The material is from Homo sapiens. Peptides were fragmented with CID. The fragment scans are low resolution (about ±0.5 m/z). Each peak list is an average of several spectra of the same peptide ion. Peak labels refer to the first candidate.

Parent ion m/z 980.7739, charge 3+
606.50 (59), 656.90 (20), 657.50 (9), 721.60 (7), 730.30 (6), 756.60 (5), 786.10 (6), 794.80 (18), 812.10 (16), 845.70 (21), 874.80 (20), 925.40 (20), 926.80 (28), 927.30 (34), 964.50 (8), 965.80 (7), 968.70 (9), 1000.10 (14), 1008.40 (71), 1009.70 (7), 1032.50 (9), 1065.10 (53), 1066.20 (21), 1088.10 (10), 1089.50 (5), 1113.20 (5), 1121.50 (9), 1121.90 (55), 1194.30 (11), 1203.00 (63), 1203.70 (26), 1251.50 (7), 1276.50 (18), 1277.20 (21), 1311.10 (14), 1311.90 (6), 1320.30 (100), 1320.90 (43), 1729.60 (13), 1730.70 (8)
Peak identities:
ion	m/z
y10++	606.50
y11++ +T	656.90
y12++ +F	730.30
y13++ +E	794.80
y15++ +YT	927.30
y16++ +Y	1008.40
y17++ +L	1065.10
y18++ +L	1121.90
y19++ +Y	1203.00
y20++ +F	1276.50
y21++ +S	1320.30
b6+	812.10
b7+ +L	925.40
b8+ +Y	1088.10
b9+ +Y	1251.50
b13+	1729.60
b15++ +PT	964.50
y21-H2O++	1311.10
b13+ isotope	1730.70
Proposed sequence: DWSFYLLYYTEFTPTEKDEYACR
Confidence: 99%
Formula: C138H186N28O42S
Cleavages seen: 13 of 22
Protein match: Beta-2-microglobulin (B2M, P61769)
Position in protein: 79-101
Protein's organism: Homo sapiens
Residues the ladder does not order: D1-W2, P14-T15, E16-R23